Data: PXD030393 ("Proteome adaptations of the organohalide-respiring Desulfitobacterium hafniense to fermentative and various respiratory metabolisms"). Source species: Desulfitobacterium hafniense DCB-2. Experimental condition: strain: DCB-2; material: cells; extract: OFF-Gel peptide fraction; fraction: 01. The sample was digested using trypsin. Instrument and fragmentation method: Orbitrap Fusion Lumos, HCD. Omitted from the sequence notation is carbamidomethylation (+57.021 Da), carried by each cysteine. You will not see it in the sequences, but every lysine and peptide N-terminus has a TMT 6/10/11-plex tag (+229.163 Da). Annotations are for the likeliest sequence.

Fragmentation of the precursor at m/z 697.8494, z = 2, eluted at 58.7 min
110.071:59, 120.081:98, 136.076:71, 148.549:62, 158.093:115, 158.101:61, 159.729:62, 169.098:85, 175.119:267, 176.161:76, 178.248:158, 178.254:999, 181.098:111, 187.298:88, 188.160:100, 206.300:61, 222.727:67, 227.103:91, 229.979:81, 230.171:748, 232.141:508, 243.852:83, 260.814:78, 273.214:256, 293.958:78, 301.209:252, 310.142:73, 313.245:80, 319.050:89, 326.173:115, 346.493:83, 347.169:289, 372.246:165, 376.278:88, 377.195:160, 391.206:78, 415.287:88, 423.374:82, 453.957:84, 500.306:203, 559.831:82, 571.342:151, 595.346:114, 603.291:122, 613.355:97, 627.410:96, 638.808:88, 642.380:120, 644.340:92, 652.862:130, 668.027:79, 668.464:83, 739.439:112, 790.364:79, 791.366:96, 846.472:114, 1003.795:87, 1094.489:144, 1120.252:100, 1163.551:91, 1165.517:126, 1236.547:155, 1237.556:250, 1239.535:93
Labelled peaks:
  175.119 y1
  232.141 y2
  347.169 y3
  1094.489 y12
  301.209 b1
  372.246 b2
  500.306 b4
  571.342 b5
  642.380 b6
  846.472 b8
  1163.551 b11
  158.093 y1-NH3
  273.214 a1
  415.287 a3
  120.081 Imm-F
  230.171 cleaved tag
Assignment: AAAGAAGFSDDGR (confidence 99%)
PTMs: only the fixed ones | Molecular formula: C55[13C]4H92N17[15N]O21 | Monoisotopic mass: 1393.6789 Da | Intensity explained: 40% | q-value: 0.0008 | Protein: Dihydroorotase (pyrC, B8FT12) | Residues whose order the peaks leave open: A3-G4, G7-F8, S9-D10